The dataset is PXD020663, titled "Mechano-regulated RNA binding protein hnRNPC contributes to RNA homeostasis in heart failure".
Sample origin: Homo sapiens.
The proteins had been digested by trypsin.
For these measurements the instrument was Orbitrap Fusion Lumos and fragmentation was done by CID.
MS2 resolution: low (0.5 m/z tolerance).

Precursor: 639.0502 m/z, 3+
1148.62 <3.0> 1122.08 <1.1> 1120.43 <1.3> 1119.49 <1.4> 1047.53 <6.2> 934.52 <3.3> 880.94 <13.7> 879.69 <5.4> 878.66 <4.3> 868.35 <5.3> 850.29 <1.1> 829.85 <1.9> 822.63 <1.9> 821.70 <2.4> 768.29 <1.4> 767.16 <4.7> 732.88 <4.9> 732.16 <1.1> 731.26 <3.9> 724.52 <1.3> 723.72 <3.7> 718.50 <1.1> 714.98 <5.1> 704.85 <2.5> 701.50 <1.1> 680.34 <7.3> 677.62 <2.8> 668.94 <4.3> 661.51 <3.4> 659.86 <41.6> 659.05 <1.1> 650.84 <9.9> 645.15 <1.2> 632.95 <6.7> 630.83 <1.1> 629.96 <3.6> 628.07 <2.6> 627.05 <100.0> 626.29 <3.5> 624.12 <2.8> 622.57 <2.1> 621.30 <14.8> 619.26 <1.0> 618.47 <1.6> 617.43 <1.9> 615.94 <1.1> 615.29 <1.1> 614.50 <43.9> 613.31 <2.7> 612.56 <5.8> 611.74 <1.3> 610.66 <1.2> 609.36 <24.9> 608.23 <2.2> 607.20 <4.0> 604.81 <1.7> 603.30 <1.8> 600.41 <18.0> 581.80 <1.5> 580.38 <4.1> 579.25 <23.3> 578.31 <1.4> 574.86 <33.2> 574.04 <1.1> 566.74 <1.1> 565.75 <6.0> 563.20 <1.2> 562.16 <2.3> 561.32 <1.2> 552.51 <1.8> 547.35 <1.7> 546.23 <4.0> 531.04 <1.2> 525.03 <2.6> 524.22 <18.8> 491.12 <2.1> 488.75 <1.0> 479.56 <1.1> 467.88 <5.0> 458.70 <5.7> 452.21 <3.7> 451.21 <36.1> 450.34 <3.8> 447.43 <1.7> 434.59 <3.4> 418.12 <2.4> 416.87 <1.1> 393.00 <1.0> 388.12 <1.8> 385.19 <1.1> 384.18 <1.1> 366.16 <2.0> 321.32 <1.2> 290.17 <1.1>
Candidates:
* (+304.21)-QISTSIITSTQK(+304.21), probability 99%
Elemental formula: C71[13C]14H149N17[15N]4O27; Mass error: +0.3 ppm; Bonds covered: 7 of 11; Neutral mass: 1914.129 Da
Fragment ions: 451.21: y1, 579.25: y2, 680.34: y3, 868.35: y5, 491.12: y6++, 546.23: b2, 934.52: b6, 1047.53: b7, 524.22: b7++, 1148.62: b8, 574.86: b8++, 668.94: b10++, 458.70: b6-H2O++, 565.75: b8-H2O++, 609.36: b9-H2O++, 659.86: b10-H2O++, 452.21: y1 13C, 547.35: b2 13C, 580.38: y2 13C